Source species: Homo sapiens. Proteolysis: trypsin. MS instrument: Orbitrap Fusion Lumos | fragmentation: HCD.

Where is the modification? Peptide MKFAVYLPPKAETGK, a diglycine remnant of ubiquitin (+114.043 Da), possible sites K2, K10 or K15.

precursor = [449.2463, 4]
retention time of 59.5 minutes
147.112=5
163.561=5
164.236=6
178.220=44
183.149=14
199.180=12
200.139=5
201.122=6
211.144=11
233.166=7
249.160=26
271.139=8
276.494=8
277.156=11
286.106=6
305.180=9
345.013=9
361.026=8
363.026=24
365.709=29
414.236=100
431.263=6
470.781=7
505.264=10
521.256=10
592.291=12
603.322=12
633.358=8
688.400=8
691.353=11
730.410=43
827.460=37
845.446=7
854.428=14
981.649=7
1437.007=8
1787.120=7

The modification sits at K2, so the peptide is MK[GG]FAVYLPPKAETGK. Judged by y8 2+ at 414.236, y7 at 730.410 and y8 at 827.460, the fit is to K2 and not to K10. The fragment evidence, y8 2+ at 414.236, y7 at 730.410 and y8 at 827.460, agrees with K2 but not with K15.

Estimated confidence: near certain, 99%
Peak assignments: 414.236 (y8 2+), 730.410 (y7), 827.460 (y8), 365.709 (y7 2+), 249.160 (int YL-CO), 854.428 (b6), 183.149 (int LP-CO), 592.291 (b4), 691.353 (b5), 211.144 (int LP), 277.156 (int YL), 505.264 (y5), 521.256 (b3), 305.180 (y3), 276.494 (y8 3+), 633.358 (y6), 470.781 (y9 2+), 200.139 (int KA), 147.112 (y1)